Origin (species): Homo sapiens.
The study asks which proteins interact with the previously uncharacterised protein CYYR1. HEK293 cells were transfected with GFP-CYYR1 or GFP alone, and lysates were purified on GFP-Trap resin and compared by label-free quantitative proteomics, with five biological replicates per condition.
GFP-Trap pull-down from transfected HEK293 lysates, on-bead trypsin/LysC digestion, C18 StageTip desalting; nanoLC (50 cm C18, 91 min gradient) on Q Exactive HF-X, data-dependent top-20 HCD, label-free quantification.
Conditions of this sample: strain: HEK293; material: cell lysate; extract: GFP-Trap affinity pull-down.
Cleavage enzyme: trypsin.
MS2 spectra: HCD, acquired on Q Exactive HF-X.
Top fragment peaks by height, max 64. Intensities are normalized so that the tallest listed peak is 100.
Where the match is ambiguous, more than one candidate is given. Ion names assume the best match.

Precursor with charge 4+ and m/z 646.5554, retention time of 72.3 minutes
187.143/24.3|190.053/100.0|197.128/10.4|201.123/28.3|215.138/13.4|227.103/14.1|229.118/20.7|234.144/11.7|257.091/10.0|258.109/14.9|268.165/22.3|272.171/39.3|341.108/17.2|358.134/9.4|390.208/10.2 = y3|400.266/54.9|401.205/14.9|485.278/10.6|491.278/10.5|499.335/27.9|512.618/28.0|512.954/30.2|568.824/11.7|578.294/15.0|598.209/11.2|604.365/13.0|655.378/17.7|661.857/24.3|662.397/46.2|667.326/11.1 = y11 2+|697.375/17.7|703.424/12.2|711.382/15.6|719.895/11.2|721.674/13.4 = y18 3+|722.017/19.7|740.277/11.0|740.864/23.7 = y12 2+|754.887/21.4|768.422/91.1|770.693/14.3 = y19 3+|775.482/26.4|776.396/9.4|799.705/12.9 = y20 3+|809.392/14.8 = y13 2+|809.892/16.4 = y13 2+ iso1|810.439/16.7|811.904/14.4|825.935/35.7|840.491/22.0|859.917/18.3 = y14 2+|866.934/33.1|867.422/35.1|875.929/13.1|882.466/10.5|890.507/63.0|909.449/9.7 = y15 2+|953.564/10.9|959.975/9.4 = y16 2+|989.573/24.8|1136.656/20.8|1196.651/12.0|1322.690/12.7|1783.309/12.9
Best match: WSFDETVTHFIYQGRPNDTNR
Probability: 0.90
Close rivals: none found
Molecular formula: C115H163N33O36; Explained intensity: 11%; Bond coverage: 10 of 20; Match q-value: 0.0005; Neutral mass: 2582.192 Da; Residues the ladder does not order: D4-E5, I11-D18, T19-R21